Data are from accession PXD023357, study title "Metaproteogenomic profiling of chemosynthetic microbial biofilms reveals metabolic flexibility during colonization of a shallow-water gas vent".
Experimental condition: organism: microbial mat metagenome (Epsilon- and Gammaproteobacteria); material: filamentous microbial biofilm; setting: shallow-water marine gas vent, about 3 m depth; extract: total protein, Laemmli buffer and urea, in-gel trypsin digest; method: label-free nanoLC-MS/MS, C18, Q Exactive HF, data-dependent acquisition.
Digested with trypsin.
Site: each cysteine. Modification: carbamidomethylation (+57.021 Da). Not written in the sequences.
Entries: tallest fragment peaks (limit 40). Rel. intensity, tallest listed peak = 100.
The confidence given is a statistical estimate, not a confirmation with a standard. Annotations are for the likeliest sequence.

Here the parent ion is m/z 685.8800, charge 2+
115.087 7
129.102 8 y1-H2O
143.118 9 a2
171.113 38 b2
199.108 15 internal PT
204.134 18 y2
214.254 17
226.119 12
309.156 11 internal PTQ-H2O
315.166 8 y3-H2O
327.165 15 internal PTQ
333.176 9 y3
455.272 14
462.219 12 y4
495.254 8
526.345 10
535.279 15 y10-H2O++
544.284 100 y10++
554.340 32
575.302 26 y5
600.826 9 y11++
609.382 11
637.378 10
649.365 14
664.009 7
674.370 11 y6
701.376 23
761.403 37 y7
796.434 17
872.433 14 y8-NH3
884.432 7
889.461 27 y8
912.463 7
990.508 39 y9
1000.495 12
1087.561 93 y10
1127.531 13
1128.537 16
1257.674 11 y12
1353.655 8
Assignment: IGLPTQSVIEEGK (0.99)
Molecular formula: C60H103N15O21; Calculated mass: 1369.7453 Da; Mass error: +0.1 ppm; Explained intensity: 69%; Cleavages seen: 11 of 12